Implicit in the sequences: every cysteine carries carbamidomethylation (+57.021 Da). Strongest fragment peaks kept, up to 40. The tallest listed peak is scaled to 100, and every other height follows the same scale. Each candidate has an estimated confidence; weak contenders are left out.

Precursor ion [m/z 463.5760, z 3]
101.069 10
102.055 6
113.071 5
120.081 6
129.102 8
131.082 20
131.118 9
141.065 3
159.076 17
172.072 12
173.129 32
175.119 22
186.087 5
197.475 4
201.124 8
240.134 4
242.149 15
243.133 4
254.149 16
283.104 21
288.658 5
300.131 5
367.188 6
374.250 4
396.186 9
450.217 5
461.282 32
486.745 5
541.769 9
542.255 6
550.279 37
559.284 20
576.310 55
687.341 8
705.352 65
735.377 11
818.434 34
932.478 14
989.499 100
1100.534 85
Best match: ASLQGNLEDSAKR (confidence 99%)
Modified residues: none | Elemental formula: C56H97N19O22 | Monoisotopic mass: 1387.7056 Da | Precursor mass error: +0.4 ppm | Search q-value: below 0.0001 | Protein match: MEI5 protein (SMACR_08410, A0A8S8ZLR3) | Location: 164-176 | Species: Sordaria macrospora | Observed mass: 1387.706 Da
Fragment annotation:
m/z 175.119: y1
m/z 374.250: y3
m/z 461.282: y4
m/z 576.310: y5
m/z 288.658: y5(2+)
m/z 705.352: y6
m/z 818.434: y7
m/z 932.478: y8
m/z 989.499: y9
m/z 559.284: y10(2+)
m/z 159.076: b2
m/z 687.341: y6-18
m/z 486.745: y9-17(2+)
m/z 1100.534: y10-17
m/z 550.279: y10-18(2+)
m/z 141.065: b2-18
m/z 254.149: b3-18
m/z 131.082: a2
m/z 172.072: int(GN)
m/z 173.129: int(SL-28)
m/z 186.087: int(QG)
m/z 201.124: int(SL)
m/z 242.149: int(LQ)
m/z 243.133: int(LE)
m/z 300.131: int(QGN)
m/z 101.069: imm. Q
m/z 102.055: imm. E

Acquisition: The sample is from Sordaria macrospora. Sample details: strain: R19027 (wild type); genotype: wild type; genome: PRJNA391581; material: mycelium; time: 7 days; medium: BMM liquid medium; method: trypsin digestion, pH 8. Proteins were digested with trypsin.